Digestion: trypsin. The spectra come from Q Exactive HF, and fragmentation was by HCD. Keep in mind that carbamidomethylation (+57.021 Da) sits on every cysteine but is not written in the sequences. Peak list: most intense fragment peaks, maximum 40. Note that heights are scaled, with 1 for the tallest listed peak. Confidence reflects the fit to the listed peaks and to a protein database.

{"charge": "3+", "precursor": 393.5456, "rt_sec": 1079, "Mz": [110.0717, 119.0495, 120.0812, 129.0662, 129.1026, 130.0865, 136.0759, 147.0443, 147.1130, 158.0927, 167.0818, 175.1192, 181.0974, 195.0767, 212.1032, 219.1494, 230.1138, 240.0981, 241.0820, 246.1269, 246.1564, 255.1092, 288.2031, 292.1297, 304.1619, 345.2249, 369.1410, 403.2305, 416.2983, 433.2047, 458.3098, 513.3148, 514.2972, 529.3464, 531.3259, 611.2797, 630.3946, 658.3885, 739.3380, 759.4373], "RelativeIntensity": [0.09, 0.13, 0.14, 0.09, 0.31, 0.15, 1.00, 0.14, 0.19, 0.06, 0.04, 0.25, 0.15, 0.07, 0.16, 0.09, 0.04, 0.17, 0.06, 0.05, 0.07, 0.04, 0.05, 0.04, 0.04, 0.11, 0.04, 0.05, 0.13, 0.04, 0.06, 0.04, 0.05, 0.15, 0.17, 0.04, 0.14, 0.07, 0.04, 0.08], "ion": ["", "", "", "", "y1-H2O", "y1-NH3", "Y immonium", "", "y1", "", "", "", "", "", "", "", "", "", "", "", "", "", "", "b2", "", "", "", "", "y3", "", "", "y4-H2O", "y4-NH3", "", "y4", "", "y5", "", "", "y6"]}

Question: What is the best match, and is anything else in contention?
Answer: YQQEVDRIK
Match confidence: almost certain